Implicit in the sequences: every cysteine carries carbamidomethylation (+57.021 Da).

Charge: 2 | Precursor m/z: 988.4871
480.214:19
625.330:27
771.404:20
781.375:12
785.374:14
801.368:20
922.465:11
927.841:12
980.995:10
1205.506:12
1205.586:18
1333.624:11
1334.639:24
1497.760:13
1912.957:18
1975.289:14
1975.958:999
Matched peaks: y4 480.214 | y7 +EK[hydroxyisobutyryl]V 922.465 | y10 +GPE 1205.586 | y11 +Q 1333.624 | b8 771.404 | b7-18 625.330
Peptide candidates:
* GTVTGQVQGPEEK[hydroxyisobutyryl]VDAM[Oxidation]K (40%)
Observed mass: 1974.960 Da

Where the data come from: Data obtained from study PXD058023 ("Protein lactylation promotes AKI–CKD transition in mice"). This one is from Mus musculus. Sample conditions: material: kidney. Digestion enzyme: trypsin. These spectra were measured on timsTOF Pro. Fragments with a clear isotope pattern were recalculated as singly charged ions.